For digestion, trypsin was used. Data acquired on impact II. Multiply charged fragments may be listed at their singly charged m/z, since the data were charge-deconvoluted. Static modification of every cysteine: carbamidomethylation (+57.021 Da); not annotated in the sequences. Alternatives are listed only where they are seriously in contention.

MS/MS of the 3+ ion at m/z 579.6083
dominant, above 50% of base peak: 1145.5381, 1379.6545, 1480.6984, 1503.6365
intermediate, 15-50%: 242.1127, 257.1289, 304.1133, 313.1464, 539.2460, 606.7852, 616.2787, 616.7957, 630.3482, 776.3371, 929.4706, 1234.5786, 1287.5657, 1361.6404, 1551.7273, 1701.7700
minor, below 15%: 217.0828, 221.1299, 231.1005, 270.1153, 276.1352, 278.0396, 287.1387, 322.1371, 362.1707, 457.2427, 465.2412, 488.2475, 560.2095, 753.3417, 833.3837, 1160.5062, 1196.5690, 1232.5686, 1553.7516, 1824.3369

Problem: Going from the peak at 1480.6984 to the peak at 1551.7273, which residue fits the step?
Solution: Peak-to-peak difference 71.0289; matches alanine (A), residue mass 71.0371.

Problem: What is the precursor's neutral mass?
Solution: Neutral mass = 3 × (m/z − 1.00728) = 1735.803 Da.

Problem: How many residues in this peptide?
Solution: 16 residues in total.

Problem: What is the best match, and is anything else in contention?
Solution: ANATFSSEQGNPKEEK
Confidence: high
Next best: none in contention

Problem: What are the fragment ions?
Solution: 1379.6545 y12; 1480.6984 y13; 1145.5381 y10; 1551.7273 y14; 616.7957 y11++; 630.3482 y5; 1361.6404 y12-H2O; 929.4706 y8; 304.1133 internal SSE; 257.1289 b3; 465.2412 y8++; 217.0828 internal SE; 287.1387 internal NAT; 833.3837 y15++; 1232.5686 y11

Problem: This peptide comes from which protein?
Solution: Uncharacterized mitochondrial membrane protein FMP10 (FMP10, P40098), residues 229 to 244.

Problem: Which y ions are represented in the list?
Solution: y5, y8, y10, y11, y12, y13, y14 and y15.